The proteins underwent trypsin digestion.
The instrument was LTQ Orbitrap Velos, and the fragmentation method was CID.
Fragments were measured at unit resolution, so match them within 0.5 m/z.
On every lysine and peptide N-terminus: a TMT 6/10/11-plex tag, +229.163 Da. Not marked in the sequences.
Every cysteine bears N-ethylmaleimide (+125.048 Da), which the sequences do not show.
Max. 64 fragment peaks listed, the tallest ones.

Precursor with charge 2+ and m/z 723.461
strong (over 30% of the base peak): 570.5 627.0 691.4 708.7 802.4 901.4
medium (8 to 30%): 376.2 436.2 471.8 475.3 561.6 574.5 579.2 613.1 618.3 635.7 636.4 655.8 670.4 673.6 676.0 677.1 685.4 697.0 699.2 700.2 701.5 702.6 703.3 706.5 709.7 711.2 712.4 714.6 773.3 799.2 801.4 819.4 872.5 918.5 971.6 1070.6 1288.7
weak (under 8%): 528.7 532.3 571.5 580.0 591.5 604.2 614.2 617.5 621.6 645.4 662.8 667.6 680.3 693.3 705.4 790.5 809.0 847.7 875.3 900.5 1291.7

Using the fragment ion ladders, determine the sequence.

Precursor m/z 723.461 at 2+ works out to 1444.907 Da neutral mass.

y ladder from the C-terminus, baseline water + proton = 19.018:
y1 376.2: +357.2 = K(+229.16)
y2 475.3: +99.1 = V
y3 574.5: +99.2 = V
y4 673.6: +99.1 = V
y5 801.4: +127.8 = Q
End of the y ladder to MH+: 644.5 = an unassigned stretch

For the b series, read from the N-terminus and start from a proton (1.007):
b 532.3: +531.3 = an unassigned stretch
b 645.4: +113.1 = L/I
b 773.3: +127.9 = Q
b 872.5: +99.2 = V
b 971.6: +99.1 = V
b 1070.6: +99.0 = V
Remainder from the last b ion to MH+ minus water: 357.3 = K(+229.16)

These singly charged ions give only part of the sequence: [531.3]LQVVVK. Read L as L or I.

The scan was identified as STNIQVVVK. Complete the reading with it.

531.3 Da is (+229.16)-STN, whose residues add up to 531.286.
Total: 1444.902 Da calculated, 1444.907 Da from the precursor.

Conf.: 0.99
Peak assignments: 376.2 is y1 +K, 475.3 is y2 +V, 574.5 is y3 +V, 673.6 is y4 +V, 801.4 is y5 +Q, 532.3 is b3 +STN, 645.4 is b4 +I, 773.3 is b5 +Q, 872.5 is b6 +V, 971.6 is b7 +V, 1070.6 is b8 +V, 714.6 is precursor-H2O++